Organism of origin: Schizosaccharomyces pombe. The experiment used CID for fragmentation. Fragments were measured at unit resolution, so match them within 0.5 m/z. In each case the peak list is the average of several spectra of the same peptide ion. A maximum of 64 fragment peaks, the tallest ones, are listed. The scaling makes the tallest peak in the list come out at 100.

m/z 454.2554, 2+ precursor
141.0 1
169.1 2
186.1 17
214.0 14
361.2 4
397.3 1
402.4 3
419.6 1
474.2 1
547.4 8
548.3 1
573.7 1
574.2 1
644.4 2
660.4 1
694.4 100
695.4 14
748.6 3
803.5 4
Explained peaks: 186.1 (a2) | 214.0 (b2) | 361.2 (b3) | 474.2 (b4) | 547.4 (y4) | 548.3 (y4 isotope) | 660.4 (b5) | 694.4 (y5) | 695.4 (y5 isotope)
Peptide: NVFIWTK (confidence 99%)
Calculated mass: 906.4963 Da; Cleavages seen: 4 of 6; Protein: Protein transport protein sec13 (sec13, O94319); Stretches of unproven order: N1-V2, T6-K7